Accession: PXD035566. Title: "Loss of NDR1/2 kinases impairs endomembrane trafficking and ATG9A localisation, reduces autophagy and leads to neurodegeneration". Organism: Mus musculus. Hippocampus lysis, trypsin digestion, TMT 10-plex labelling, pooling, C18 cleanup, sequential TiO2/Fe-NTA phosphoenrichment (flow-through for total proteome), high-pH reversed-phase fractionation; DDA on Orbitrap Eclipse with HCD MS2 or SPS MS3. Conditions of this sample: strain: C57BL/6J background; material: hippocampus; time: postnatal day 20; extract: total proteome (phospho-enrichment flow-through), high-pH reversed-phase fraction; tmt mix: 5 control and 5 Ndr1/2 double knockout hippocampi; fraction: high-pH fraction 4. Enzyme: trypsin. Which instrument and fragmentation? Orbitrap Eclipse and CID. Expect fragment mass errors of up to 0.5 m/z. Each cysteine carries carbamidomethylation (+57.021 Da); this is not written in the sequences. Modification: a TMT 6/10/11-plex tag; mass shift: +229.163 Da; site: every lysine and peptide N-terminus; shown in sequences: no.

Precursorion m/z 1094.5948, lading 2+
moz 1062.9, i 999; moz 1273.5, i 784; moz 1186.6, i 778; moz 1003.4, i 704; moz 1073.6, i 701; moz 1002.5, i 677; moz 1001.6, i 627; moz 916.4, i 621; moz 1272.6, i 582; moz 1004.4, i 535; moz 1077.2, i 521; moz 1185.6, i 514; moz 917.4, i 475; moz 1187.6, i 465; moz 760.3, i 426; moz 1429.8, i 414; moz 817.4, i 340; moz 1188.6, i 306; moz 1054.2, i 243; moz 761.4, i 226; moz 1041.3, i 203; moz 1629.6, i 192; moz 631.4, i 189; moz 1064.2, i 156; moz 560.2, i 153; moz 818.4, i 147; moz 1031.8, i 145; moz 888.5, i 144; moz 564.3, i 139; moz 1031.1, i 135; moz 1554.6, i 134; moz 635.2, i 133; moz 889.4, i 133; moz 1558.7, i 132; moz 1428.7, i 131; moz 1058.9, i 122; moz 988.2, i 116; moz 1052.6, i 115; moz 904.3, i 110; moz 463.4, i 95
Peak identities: {"463.4": "y(2) +SK", "564.3": "y(3) +T", "635.2": "y(4) +A", "904.3": "y(7) +PTA", "1001.6": "y(8) +P", "1185.6": "y(10) +PS", "1272.6": "y(11) +S", "1428.7": "y(13) +GV", "560.2": "b(4)", "631.4": "b(5) +A", "760.3": "b(6) +E", "817.4": "b(7) +G", "916.4": "b(8) +V", "1003.4": "b(9) +S", "888.5": "a(8)", "761.4": "b(6) isotope", "818.4": "b(7) isotope", "1004.4": "b(9) isotope"}
Assignment: GSSVAEGVSPSPPTAATSK
Chance of being right: 99%
Lower-ranked matches: none in contention
Elemental formula: C88[13C]8H160N22[15N]2O33
Calculated mass: 2187.1789 Da
Mass error: -1.7 ppm
Matched intensity: 42%
Source protein: Microtubule cross-linking factor 3 (Mtcl3, Q6NZL0)
Protein positions: 206-224
Precursor neutral mass: 2187.175 Da
Stretches of unproven order: G1-V4, P10-S11, P13-A15, S18-K19